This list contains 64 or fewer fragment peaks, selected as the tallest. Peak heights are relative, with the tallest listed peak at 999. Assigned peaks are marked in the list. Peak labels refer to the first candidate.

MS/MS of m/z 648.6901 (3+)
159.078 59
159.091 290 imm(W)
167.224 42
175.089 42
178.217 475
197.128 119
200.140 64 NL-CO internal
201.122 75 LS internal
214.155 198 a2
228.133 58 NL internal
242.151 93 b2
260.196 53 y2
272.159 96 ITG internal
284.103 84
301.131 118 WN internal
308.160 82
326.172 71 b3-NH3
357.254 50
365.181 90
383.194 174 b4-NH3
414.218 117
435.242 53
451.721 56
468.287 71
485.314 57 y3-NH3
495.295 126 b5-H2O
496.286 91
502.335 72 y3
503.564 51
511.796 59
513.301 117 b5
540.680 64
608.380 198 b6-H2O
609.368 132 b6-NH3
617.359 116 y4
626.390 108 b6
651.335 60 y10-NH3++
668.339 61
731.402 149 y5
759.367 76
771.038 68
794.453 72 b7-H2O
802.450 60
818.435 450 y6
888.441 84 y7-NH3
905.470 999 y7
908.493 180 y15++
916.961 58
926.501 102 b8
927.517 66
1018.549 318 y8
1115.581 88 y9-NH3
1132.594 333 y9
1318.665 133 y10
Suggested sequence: QITGLLWNLSSNDK[GG]LK (prob. 0.99)
Mods: a diglycine remnant of ubiquitin on K14
Formula: C86H142N24O27
Calculated mass: 1943.0476 Da
Mass error: +0.4 ppm
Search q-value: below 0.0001
Observed mass: 1943.048 Da
Stretches of unproven order: T3-L5, L15-K16

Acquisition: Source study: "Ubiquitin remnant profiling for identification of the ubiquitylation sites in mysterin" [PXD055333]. Species of origin: Homo sapiens. Conditions of this sample: strain: HEK293T; material: cells; genotype: mysterin RING finger mutant (H4014N) overexpression; extract: K-ε-GG ubiquitin remnant peptide enrichment. The protein sample was treated with trypsin for digestion. The instrument in this experiment was Orbitrap Fusion Lumos; ions were fragmented by HCD.